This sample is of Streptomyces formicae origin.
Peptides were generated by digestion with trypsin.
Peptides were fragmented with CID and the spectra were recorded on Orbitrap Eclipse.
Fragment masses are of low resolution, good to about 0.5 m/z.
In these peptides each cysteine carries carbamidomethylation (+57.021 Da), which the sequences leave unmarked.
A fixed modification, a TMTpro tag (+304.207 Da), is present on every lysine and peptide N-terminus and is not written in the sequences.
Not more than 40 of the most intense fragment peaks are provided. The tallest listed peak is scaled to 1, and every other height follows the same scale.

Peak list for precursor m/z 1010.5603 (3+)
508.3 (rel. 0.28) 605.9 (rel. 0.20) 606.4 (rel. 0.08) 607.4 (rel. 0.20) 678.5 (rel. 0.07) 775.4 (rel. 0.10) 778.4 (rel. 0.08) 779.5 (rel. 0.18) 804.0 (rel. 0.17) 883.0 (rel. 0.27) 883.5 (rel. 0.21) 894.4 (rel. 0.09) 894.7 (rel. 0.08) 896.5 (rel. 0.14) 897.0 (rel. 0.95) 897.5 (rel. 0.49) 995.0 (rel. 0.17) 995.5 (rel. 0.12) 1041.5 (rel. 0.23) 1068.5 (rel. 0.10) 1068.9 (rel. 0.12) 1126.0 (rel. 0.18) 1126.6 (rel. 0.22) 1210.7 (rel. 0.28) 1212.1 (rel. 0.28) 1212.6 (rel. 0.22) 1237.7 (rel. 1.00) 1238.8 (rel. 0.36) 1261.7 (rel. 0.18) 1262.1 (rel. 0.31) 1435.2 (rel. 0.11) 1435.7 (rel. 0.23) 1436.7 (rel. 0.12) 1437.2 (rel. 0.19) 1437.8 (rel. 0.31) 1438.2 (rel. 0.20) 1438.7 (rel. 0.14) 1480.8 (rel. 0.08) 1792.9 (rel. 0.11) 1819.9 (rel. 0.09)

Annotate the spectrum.
  508.3 y2 +GK
  607.4 y3 +V
  678.5 y4 +A
  779.5 y5 +T
  894.4 y6 +D
  1041.5 y7 +F
  1237.7 y9 +PV
  1480.8 y11 +GW
  1819.9 y15
  778.4 b3 +YYF
  1210.7 b4 +K
  605.9 b4(2+)
  775.4 b8(2+)
  804.0 b9(2+) +G
  1792.9 b10 +W
  897.0 b10(2+)
  995.0 b12(2+) +PV
  1068.9 b13(2+) +F
  1126.0 b14(2+) +D
  1212.1 b16(2+) +TA
  1262.1 b17(2+) +V
  1238.8 y9+i

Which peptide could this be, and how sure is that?
YYFKPGNAGWPVFDTAVGK
Match confidence: 0.99